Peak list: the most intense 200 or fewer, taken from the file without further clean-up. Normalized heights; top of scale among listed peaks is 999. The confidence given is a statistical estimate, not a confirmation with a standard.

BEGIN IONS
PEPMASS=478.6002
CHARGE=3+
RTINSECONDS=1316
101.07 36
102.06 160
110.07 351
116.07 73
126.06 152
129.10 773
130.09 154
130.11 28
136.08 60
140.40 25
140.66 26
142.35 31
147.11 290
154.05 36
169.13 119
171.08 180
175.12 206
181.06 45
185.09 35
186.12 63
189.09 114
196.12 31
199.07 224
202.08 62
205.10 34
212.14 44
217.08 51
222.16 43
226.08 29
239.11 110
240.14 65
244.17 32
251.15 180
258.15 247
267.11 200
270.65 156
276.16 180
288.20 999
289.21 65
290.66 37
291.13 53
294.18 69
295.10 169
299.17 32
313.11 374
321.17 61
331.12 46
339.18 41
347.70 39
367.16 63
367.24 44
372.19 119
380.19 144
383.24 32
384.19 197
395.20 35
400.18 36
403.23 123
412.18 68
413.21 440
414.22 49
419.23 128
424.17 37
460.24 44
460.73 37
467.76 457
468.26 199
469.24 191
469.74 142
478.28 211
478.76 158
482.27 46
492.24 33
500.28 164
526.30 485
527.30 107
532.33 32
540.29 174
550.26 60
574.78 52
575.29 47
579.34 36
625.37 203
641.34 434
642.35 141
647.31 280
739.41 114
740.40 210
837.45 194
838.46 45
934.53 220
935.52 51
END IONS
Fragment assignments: 101.07 [imm. Q] | 110.07 [imm. H] | 129.10 [b2²⁺] | 175.12 [y1] | 239.11 [internal TH] | 270.65 [y4²⁺] | 288.20 [y2] | 289.21 [y2+i] | 290.66 [b5-NH3²⁺] | 294.18 [internal PPV] | 299.17 [b5²⁺] | 321.17 [y5²⁺] | 339.18 [b6-NH3²⁺] | 347.70 [b6²⁺] | 367.24 [b3-H2O] | 372.19 [internal KQD] | 403.23 [y3] | 419.23 [y7²⁺] | 467.76 [y8²⁺] | 468.26 [y8²⁺+i] | 469.24 [internal KQDP] | 482.27 [b4-H2O] | 500.28 [b4] | 540.29 [y4] | 550.26 [internal PVTHD] | 579.34 [b5-H2O] | 641.34 [y5] | 642.35 [y5+i] | 647.31 [internal PPVTHD] | 740.40 [y6] | 837.45 [y7] | 838.46 [y7+i] | 934.53 [y8]
Proposed sequence: KKQDPPVTHDLR
Confidence in the match: confident
Modified residues: none
Molecular formula: C62H104N20O19
Calculated monoisotopic mass: 1432.7787 Da
Precursor error: +0.1 ppm
Matched intensity: 49%
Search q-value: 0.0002
Protein: DnaJ homolog subfamily B member 1 (DNAJB1, P25685)
Location: 158-169
Taxon: Homo sapiens
Measured neutral mass: 1432.779 Da
Further peaks fit a co-eluting peptide: ESNVLHEK, 2+, precursor 478.25. Ions: 147.11 [y1] | 217.08 [b2] | 276.16 [y2] | 331.12 [b3] | 413.21 [y3] | 526.30 [y4] | 625.37 [y5] | 739.41 [y6]

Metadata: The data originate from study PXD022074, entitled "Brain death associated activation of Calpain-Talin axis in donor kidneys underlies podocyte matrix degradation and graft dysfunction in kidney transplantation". The material is from Homo sapiens. Experimental condition: run type: fraction series; material: kidney cortex biopsy, pooled; fraction: gel slice 15. Enzymatic digestion was performed using trypsin. Instrument | Q Exactive HF.